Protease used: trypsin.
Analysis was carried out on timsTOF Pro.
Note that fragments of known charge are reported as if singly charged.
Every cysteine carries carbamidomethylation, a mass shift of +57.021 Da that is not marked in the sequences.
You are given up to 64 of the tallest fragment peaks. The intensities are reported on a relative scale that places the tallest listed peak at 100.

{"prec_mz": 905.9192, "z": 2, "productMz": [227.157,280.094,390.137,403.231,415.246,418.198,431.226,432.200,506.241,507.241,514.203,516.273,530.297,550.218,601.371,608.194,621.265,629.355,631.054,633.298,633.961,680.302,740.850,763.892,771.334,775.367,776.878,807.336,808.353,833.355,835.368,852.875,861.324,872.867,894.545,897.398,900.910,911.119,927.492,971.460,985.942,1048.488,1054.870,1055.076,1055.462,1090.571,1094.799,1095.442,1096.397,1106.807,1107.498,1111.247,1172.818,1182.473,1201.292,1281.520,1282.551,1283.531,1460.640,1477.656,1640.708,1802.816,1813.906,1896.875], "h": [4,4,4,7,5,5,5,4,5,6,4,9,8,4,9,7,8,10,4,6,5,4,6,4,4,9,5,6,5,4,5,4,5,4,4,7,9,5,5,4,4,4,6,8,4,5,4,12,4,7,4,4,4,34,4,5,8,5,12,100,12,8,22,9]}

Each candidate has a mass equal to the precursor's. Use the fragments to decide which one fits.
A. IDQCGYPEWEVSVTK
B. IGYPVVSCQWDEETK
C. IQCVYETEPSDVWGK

B, i.e. IGYPVVSCQWDEETK. How many b and y ions does each candidate match? 0 for A, 10 for B and 0 for C.

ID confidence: firm
Identified fragments: a4+ 403.231, b4+ 431.226, y4+ 506.241, b5+ 530.297, a6+ 601.371, y5+ 621.265, b6+ 629.355, y6+ 807.336, p-NH3++ 897.398, y8+ 1095.442, y9+ 1182.473, y10+ 1281.520, y12-NH3+ 1460.640, y12+ 1477.656, y13+ 1640.708